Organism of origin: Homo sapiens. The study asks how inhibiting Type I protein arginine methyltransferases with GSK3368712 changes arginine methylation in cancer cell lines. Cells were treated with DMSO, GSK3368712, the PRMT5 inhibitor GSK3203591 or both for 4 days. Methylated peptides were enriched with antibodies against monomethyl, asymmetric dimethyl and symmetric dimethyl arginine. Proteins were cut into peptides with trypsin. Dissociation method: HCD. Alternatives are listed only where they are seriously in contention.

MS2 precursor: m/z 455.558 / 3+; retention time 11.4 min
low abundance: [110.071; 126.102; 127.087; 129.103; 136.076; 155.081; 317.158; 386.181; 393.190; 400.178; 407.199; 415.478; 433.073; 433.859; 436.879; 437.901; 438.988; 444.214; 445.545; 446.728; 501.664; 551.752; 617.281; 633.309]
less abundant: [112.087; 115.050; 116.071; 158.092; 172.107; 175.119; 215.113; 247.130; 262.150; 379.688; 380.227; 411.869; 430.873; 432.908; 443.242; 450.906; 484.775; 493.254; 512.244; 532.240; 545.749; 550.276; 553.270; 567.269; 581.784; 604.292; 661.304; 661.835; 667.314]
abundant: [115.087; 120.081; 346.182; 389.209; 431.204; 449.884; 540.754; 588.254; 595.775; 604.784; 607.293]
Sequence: GGR[+14.0157]GMDR[+14.0157]GGFGGGR (85%)
Elemental formula: C54H89N23O17S | Taxon: Homo sapiens
Identified fragments:
112.087: R-NH3 immonium
115.050: b2
120.081: F immonium
158.092: y1-NH3
175.119: y1
215.113: y2-NH3
247.130: y5++
346.182: y4
379.688: b7++
389.209: y8++
446.728: y9++
449.884: prec-NH3+++
493.254: y5
512.244: y10++
532.240: y11-NH3++
540.754: y11++
550.276: y6
567.269: b12++
588.254: b6
595.775: b13++
607.293: y7